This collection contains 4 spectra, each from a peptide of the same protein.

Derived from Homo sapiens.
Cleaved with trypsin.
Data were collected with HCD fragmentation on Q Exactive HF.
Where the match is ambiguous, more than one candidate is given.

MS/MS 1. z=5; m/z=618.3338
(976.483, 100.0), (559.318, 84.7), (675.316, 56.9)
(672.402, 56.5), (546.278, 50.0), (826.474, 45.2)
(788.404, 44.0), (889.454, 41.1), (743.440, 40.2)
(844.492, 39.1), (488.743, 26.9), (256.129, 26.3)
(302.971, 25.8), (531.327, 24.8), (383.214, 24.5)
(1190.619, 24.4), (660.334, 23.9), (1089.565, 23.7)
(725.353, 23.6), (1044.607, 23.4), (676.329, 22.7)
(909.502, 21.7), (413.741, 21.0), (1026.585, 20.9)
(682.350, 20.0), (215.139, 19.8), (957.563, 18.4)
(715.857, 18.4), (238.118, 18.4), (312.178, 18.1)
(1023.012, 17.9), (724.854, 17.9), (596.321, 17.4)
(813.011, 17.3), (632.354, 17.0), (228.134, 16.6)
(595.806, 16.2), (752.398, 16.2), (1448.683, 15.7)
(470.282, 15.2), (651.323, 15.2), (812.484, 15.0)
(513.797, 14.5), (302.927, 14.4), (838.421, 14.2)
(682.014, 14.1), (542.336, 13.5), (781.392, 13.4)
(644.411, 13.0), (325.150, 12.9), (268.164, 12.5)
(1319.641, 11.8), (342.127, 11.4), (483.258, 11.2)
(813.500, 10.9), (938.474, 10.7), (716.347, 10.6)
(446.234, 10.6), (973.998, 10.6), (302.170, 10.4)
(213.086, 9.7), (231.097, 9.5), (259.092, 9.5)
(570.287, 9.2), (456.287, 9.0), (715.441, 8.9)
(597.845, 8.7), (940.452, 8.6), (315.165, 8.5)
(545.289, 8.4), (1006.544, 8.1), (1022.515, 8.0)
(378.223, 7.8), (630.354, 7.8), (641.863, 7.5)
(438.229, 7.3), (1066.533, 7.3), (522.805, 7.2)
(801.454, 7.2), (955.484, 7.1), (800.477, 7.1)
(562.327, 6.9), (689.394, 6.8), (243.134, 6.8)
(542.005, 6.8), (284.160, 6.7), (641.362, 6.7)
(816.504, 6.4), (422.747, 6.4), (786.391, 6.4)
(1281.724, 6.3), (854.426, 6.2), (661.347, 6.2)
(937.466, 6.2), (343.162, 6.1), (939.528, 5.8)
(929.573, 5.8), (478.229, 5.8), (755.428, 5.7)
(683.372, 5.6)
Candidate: TRTSIIATISPASLNLEETLSTLEYAHR
Reliability: confident
Runners-up: none
Fragment ions:
| m/z | ion |
|---|---|
| 213.086 | ET-H2O internal |
| 215.139 | TI internal |
| 228.134 | LN internal |
| 231.097 | ET internal |
| 238.118 | SPA-H2O internal |
| 243.134 | LE internal |
| 256.129 | SPA internal |
| 259.092 | EE internal |
| 284.160 | TSI-H2O internal |
| 302.170 | TSI internal |
| 312.178 | y2 |
| 315.165 | SLN internal |
| 343.162 | SPAS internal |
| 383.214 | y3 |
| 413.741 | b8-H2O²⁺ |
| 422.747 | b8²⁺ |
| 446.234 | b4 |
| 470.282 | b9-H2O²⁺ |
| 483.258 | PASLN internal |
| 488.743 | y8²⁺ |
| 513.797 | b10-H2O²⁺ |
| 522.805 | b10²⁺ |
| 531.327 | a5 |
| 545.289 | y9²⁺ |
| 546.278 | y4 |
| 559.318 | b5 |
| 562.327 | b11-H2O²⁺ |
| 595.806 | y10²⁺ |
| 597.845 | b12-H2O²⁺ |
| 641.362 | b13-H2O²⁺ |
| 641.863 | b13-NH3²⁺ |
| 644.411 | a6 |
| 651.323 | y11-H2O²⁺ |
| 660.334 | y11²⁺ |
| 672.402 | b6 |
| 675.316 | y5 |
| 682.014 | y18³⁺ |
| 682.350 | y18³⁺ isotope |
| 715.441 | a7 |
| 715.857 | y12-H2O²⁺ |
| 716.347 | y12-NH3²⁺ |
| 724.854 | y12²⁺ |
| 725.353 | y12²⁺ isotope |
| 743.440 | b7 |
| 755.428 | b15-NH3²⁺ |
| 781.392 | y13²⁺ |
| 788.404 | y6 |
| 826.474 | b8-H2O |
| 838.421 | y14²⁺ |
| 844.492 | b8 |
| 889.454 | y7 |
| 929.573 | a9 |
| 938.474 | y16²⁺ |
| 957.563 | b9 |
| 973.998 | y17²⁺ |
| 976.483 | y8 |
| 1022.515 | y18²⁺ |
| 1023.012 | y18²⁺ isotope |
| 1026.585 | b10-H2O |
| 1044.607 | b10 |
| 1089.565 | y9 |
| 1190.619 | y10 |
| 1281.724 | b13-H2O |
| 1319.641 | y11 |
| 1448.683 | y12 |

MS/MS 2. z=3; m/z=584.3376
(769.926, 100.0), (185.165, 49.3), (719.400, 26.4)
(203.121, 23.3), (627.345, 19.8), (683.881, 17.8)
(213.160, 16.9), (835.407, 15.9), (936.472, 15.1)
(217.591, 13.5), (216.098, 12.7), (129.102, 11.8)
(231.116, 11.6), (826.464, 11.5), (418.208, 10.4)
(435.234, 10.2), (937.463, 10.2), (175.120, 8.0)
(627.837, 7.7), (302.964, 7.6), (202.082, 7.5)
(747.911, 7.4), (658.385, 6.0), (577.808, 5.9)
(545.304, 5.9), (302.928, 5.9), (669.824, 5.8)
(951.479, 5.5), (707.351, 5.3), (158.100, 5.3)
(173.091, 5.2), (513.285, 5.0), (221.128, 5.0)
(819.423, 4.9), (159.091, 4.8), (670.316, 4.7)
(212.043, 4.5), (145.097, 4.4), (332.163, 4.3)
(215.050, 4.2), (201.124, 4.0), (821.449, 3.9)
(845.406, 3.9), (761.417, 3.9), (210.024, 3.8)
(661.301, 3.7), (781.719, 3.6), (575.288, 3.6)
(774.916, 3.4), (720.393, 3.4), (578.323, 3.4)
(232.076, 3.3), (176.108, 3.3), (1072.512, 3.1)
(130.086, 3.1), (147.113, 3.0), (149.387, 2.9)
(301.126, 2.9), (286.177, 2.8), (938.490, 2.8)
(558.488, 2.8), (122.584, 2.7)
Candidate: VITALVERTPHVPYR
Reliability: confident
Runners-up: none
Fragment ions:
| m/z | ion |
|---|---|
| 145.097 | TA-CO internal |
| 173.091 | TA internal |
| 175.120 | y1 |
| 185.165 | a2 |
| 213.160 | b2 |
| 286.177 | ITA internal |
| 418.208 | y3-NH3 |
| 435.234 | y3 |
| 513.285 | y8²⁺ |
| 577.808 | y9²⁺ |
| 627.345 | y10²⁺ |
| 683.881 | y11²⁺ |
| 719.400 | y12²⁺ |
| 761.417 | y13-NH3²⁺ |
| 769.926 | y13²⁺ |
| 826.464 | y14²⁺ |

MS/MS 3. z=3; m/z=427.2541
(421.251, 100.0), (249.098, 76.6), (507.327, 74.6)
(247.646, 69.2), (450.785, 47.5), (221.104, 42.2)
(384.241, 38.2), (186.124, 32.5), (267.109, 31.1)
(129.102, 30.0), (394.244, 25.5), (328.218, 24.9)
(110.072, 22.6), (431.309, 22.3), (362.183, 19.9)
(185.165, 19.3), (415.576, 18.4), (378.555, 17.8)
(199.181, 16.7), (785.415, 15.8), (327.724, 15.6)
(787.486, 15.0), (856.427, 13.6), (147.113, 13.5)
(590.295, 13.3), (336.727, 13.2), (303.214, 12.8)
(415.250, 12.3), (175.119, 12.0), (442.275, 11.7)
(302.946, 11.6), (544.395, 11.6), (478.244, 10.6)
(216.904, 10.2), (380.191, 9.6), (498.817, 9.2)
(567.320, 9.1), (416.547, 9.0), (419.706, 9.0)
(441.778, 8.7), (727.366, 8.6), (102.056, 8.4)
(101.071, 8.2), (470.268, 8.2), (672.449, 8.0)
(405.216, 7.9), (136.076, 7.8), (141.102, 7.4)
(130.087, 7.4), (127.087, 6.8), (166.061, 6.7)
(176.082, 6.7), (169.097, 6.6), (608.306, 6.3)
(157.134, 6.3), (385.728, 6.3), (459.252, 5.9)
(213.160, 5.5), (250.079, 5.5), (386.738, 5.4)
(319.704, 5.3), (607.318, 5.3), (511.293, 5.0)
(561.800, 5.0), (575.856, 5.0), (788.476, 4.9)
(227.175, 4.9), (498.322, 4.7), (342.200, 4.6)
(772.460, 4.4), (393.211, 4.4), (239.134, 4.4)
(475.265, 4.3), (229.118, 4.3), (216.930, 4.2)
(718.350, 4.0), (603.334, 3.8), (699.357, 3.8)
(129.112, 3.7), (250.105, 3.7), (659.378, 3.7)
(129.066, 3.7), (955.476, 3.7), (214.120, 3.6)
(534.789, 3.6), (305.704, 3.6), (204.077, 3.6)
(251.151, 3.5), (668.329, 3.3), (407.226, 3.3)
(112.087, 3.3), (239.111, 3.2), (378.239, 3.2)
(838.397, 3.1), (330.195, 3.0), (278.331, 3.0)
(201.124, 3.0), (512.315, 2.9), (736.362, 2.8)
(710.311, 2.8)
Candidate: EHLLDQLKRK
Reliability: confident
Runners-up: none
Fragment ions:
| m/z | ion |
|---|---|
| 101.071 | imm. Q |
| 102.056 | a1 |
| 110.072 | imm. H |
| 112.087 | imm. R-NH3 |
| 129.102 | y1-H2O |
| 129.112 | imm. R |
| 130.087 | y1-NH3 |
| 147.113 | y1 |
| 199.181 | LL-CO internal |
| 201.124 | LD-CO internal |
| 227.175 | LL internal |
| 229.118 | LD internal |
| 239.111 | a2 |
| 249.098 | b2-H2O |
| 251.151 | HL internal |
| 267.109 | b2 |
| 303.214 | y2 |
| 328.218 | y5-NH3²⁺ |
| 336.727 | y5²⁺ |
| 342.200 | LLD internal |
| 362.183 | b3-H2O |
| 380.191 | b3 |
| 384.241 | y9³⁺ |
| 385.728 | y6-NH3²⁺ |
| 394.244 | y6²⁺ |
| 421.251 | prec-H2O³⁺ |
| 431.309 | y3 |
| 441.778 | y7-H2O²⁺ |
| 442.275 | y7-NH3²⁺ |
| 450.785 | y7²⁺ |
| 475.265 | b4-H2O |
| 498.322 | y8-H2O²⁺ |
| 498.817 | y8-NH3²⁺ |
| 507.327 | y8²⁺ |
| 544.395 | y4 |
| 567.320 | b9²⁺ |
| 575.856 | y9²⁺ |
| 590.295 | b5-H2O |
| 608.306 | b5 |
| 672.449 | y5 |
| 718.350 | b6-H2O |
| 736.362 | b6 |
| 787.486 | y6 |

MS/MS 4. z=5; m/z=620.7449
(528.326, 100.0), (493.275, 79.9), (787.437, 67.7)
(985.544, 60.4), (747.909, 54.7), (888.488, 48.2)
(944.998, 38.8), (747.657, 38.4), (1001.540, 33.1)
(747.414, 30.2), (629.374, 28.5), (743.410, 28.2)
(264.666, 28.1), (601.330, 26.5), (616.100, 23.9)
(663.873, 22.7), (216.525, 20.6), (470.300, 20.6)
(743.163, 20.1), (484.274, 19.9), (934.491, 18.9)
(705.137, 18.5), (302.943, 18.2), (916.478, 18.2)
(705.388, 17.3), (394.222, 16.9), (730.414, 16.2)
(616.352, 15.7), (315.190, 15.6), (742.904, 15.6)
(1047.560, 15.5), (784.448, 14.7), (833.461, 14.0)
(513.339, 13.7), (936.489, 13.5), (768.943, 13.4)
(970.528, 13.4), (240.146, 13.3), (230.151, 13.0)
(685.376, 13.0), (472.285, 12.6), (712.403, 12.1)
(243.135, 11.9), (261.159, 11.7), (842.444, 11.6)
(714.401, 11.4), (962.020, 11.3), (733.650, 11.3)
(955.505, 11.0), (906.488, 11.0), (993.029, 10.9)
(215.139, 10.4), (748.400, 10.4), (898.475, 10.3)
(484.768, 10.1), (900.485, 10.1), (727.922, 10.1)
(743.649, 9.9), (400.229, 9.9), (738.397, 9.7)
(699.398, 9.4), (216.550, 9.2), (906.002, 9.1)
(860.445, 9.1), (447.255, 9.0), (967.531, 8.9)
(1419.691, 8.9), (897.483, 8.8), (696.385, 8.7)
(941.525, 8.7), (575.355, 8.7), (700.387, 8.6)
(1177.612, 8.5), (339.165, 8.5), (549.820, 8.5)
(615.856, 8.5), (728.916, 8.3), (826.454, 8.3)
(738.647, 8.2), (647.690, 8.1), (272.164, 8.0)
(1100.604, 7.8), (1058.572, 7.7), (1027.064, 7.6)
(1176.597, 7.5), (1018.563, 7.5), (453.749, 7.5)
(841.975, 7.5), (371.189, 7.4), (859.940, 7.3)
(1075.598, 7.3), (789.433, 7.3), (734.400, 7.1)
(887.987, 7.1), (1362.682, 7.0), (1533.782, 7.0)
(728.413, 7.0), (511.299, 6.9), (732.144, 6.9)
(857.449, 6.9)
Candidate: IGLTKLNC[+57.0215]FLEQDLKLDIPTGTTPQRK
Reliability: confident
Runners-up: none
Fragment ions:
| m/z | ion |
|---|---|
| 215.139 | LT internal |
| 230.151 | TK internal |
| 243.135 | LE internal |
| 261.159 | FL internal |
| 264.666 | y4²⁺ |
| 315.190 | y5²⁺ |
| 394.222 | y7²⁺ |
| 470.300 | DLKL internal |
| 484.274 | y9-H2O²⁺ |
| 484.768 | y9-NH3²⁺ |
| 493.275 | y9²⁺ |
| 511.299 | y4-NH3 |
| 513.339 | b5 |
| 528.326 | y4 |
| 549.820 | y10²⁺ |
| 629.374 | y5 |
| 663.873 | y12²⁺ |
| 712.403 | y6-H2O |
| 727.922 | y13²⁺ |
| 730.414 | y6 |
| 787.437 | y7 |
| 833.461 | y15-NH3²⁺ |
| 841.975 | y15²⁺ |
| 888.488 | y8 |
| 897.483 | y16-NH3²⁺ |
| 900.485 | b8 |
| 906.002 | y16²⁺ |
| 962.020 | y17-NH3²⁺ |
| 967.531 | y9-H2O |
| 970.528 | y17²⁺ |
| 985.544 | y9 |
| 993.029 | b17-NH3²⁺ |
| 1001.540 | b17²⁺ |
| 1018.563 | y18-NH3²⁺ |
| 1027.064 | y18²⁺ |
| 1047.560 | b9 |
| 1100.604 | y19²⁺ |

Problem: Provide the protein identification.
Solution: Kinesin-like protein KIF11 (KIF11, P52732).

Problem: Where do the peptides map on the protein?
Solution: VITALVERTPHVPYR (298-312), TRTSIIATISPASLNLEETLSTLEYAHR (328-355), IGLTKLNCFLEQDLKLDIPTGTTPQRK (904-930), EHLLDQLKRK (945-954).

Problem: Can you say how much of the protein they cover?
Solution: They cover 80 of 1056 residues (8%).